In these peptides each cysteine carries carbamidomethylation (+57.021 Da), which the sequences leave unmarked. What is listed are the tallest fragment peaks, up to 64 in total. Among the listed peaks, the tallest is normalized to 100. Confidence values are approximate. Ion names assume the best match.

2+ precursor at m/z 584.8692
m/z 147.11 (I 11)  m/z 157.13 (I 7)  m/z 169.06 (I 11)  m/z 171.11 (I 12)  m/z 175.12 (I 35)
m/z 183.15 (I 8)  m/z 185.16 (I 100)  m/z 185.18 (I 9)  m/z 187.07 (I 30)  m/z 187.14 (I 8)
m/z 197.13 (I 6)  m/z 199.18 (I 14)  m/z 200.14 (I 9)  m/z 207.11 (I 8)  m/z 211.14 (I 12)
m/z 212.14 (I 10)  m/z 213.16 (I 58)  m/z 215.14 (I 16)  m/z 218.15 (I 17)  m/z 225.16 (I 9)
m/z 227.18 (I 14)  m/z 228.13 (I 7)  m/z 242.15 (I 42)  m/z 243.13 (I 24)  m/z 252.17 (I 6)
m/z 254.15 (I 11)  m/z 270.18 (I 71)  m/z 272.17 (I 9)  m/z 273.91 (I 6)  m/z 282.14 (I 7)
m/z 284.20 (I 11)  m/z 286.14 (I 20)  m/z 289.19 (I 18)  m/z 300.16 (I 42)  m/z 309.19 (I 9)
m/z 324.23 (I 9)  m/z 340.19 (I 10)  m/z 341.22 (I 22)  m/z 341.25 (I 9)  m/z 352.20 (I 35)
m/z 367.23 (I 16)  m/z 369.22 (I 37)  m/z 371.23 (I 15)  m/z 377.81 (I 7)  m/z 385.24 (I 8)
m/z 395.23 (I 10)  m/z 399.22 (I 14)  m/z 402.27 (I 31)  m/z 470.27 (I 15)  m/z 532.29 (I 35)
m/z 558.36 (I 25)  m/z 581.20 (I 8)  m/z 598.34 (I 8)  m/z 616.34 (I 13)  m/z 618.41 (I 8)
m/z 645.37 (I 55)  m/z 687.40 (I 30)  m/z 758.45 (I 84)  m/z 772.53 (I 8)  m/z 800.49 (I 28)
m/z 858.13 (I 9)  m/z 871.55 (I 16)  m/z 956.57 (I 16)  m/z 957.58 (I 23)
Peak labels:
mz,ion
147.11,y1
185.16,a2
200.14,y2-H2O
213.16,b2
218.15,y2
252.17,b3-H2O
270.18,b3
282.14,internal IEG-H2O
284.20,internal VLA
286.14,internal EGV
289.19,y3
300.16,internal IEG
341.22,internal GVLA
385.24,y4-NH3
399.22,internal GVIE
402.27,y4
558.36,y6
687.40,y7
800.49,y8
956.57,y10
Best match: VLGVIEGVLAAK [high, 99%]
Elemental formula: C54H97N13O15; Monoisotopic mass: 1167.7227 Da; Error: +1.0 ppm; Matched intensity: 42%; Bonds covered: 9 of 11; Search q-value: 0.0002; Neutral mass: 1167.724 Da; Residues whose order the peaks leave open: V1-L2, G7-V8

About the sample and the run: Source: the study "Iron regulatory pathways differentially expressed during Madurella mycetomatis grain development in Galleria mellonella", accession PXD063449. Species sampled: Madurella mycetomatis. Sample conditions: strain: MM55; material: mycelia; treatment: iron limitation; time: 7 days; medium: iron-deplete yeast nitrogen base with glucose and glutamine, pH 6.5; extract: SDS lysate, FASP tryptic digest. Cleavage enzyme: trypsin. Precursors were fragmented using HCD; instrument: Q Exactive.